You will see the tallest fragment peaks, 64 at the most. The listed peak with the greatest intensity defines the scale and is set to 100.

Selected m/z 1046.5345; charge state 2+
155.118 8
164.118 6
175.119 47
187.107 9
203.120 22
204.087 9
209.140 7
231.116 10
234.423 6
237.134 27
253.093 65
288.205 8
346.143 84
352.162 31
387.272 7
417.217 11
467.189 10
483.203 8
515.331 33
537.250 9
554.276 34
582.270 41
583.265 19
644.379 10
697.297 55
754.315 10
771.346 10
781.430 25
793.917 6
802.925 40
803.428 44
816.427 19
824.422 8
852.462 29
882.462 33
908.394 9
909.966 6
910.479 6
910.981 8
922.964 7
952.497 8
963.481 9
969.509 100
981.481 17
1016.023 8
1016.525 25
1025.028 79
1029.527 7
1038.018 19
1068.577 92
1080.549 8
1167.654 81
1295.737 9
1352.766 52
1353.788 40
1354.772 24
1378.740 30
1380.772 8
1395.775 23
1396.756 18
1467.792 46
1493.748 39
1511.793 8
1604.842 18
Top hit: [+43.0058]-VMDVHDGKVVSTHEQVLR (firm, 99%)
Modifications: carbamylation on the N-terminus; Precursor error: +0.6 ppm; Intensity explained: 60%; Bond coverage: 16 of 17; From protein: Keratin, type I cytoskeletal 14 (KRT14, P02533); Protein positions: 452-469; Organism: Homo sapiens; Precursor neutral mass: 2091.054 Da
Identified fragments: {"175.12": "y1", "187.11": "VS internal", "209.14": "VH-CO internal", "237.13": "VH internal", "253.09": "HD internal", "288.21": "y2", "346.14": "MDV internal", "352.16": "DVH internal", "387.27": "y3", "467.19": "DVHD internal", "483.20": "MDVH internal", "515.33": "y4", "644.38": "y5", "781.43": "y6", "793.92": "y14-H2O^2", "802.93": "y14^2", "803.43": "y14^2 iso1", "852.46": "y15^2", "882.46": "y7", "908.39": "b8-NH3", "909.97": "y16^2", "952.50": "y8-NH3", "969.51": "y8", "1038.02": "precursor-NH3^2", "1068.58": "y9", "1167.65": "y10", "1295.74": "y11", "1352.77": "y12", "1467.79": "y13", "1604.84": "y14"}

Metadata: In terms of species, the sample is from Homo sapiens. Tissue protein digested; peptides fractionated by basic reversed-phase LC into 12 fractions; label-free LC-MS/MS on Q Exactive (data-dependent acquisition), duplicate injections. Recorded for this sample: material: lung tissue; clinical group: lung squamous cell carcinoma tumor; method: label-free LC-MS/MS, Q Exactive, basic reversed-phase fractionation; fraction: bRPLC fraction 01. Digestion: trypsin. Fragmentation was carried out by HCD.